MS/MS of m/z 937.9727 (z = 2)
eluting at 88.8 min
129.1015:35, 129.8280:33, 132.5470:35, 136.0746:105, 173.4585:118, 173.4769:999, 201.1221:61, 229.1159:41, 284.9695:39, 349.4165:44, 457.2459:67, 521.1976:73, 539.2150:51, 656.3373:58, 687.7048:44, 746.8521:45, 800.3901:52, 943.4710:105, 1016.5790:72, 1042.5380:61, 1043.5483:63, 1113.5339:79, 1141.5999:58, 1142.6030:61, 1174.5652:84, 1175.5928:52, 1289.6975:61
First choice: DISPSSFVVTWQAPNAR
Confidence in the match: fairly high
Elemental formula: C84H127N23O26 | Theoretical neutral mass: 1873.9323 Da | Error: -0.8 ppm | Protein match: Fibronectin (ROHU_018088, A0A498NCX8) | Location: 1683-1699 | Taxon: Labeo rohita | Precursor neutral mass: 1873.931 Da | Residues whose order the peaks leave open: D1-I2, S3-F7, T10-W11, Q12-A13, P14-R17
Peaks accounted for: 201.1221 is a2, 229.1159 is b2, 457.2459 is y4, 656.3373 is y6, 943.4710 is y8, 1042.5380 is y9, 1043.5483 is y9 isotope, 1141.5999 is y10, 1142.6030 is y10 isotope

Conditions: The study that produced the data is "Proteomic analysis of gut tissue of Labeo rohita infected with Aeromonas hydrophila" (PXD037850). Species sampled: Labeo rohita. Conditions of this sample: material: intestine tissue; treatment: vehicle (PBS injection); time: 48 hours post infection. Peptides were generated by digestion with trypsin. Instrument: Orbitrap Fusion, HCD.